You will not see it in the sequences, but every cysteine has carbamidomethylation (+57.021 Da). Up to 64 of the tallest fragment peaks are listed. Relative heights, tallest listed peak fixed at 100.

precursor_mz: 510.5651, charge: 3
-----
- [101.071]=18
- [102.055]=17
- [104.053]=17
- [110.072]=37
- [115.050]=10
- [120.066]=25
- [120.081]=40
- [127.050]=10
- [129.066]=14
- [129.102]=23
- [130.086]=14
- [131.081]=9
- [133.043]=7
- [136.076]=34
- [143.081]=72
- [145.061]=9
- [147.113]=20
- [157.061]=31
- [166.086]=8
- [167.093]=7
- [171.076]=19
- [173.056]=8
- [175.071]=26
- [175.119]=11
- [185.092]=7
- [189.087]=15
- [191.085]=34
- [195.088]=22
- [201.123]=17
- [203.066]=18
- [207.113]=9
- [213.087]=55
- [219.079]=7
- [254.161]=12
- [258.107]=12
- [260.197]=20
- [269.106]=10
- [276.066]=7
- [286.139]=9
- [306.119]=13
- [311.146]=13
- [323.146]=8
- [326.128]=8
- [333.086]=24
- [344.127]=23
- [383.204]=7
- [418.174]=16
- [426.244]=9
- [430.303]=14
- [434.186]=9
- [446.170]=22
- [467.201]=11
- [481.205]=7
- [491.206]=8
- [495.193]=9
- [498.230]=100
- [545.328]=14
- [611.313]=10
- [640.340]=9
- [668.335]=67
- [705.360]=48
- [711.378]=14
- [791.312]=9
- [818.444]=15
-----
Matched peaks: 166.086: y1+, 434.186: y3+, 491.206: y4+, 791.312: y7+, 254.161: b2+, 383.204: b3+, 498.230: b4+, 611.313: b5+, 668.335: b6+, 481.205: b4-NH3+, 640.340: a6+, 286.139: DIG internal, 323.146: QGH internal, 326.128: GHM internal, 101.071: Imm-Q, 102.055: Imm-E, 104.053: Imm-M, 110.072: Imm-H, 120.081: Imm-F
Proposed peptides:
- RPEDIGAGDQGHMF: 99%
Modifications: none
Calculated monoisotopic mass: 1528.6729 Da
Error: +0.4 ppm
Intensity explained: 33%
Precursor neutral mass: 1528.673 Da
Residues whose order the peaks leave open: R1-P2, G8-Q10, H12-M13

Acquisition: Taxonomy: Arabidopsis thaliana. Experimental condition: genotype: FER-GFP transgenic; treatment: FER-GFP pull-down. For digestion, trypsin was used. Measured on Q Exactive Plus (HCD).